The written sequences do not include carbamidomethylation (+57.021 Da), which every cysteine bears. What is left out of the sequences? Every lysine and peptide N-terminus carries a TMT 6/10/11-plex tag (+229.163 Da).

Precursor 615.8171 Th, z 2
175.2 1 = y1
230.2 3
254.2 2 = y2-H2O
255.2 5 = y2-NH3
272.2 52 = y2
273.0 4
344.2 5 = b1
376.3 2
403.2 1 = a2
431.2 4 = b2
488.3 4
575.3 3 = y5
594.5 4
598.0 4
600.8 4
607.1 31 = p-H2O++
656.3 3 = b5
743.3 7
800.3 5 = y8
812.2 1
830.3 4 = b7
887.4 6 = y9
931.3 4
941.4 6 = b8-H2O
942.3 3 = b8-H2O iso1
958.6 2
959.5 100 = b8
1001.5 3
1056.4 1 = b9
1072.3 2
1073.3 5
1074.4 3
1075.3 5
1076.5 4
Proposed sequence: NSGPASSEPR
ID confidence: 0.99
Modified residues: only the fixed ones; Formula: C47[13C]4H84N15[15N]O19; Theoretical neutral mass: 1229.6203 Da; Explained intensity: 79%; Cleavages seen: 6 of 9; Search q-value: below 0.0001; Source protein: Phosphatidylinositol 4,5-bisphosphate 5-phosphatase A (Inpp5j, P59644); Protein positions: 47-56; Precursor neutral mass: 1229.620 Da; Order not fixed by the main ion series: G3-A5

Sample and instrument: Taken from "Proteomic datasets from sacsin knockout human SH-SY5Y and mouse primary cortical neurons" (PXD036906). The sample is from Mus musculus. For digestion, trypsin was used. Precursor fragmentation: CID. Expect fragment mass errors of up to 0.5 m/z.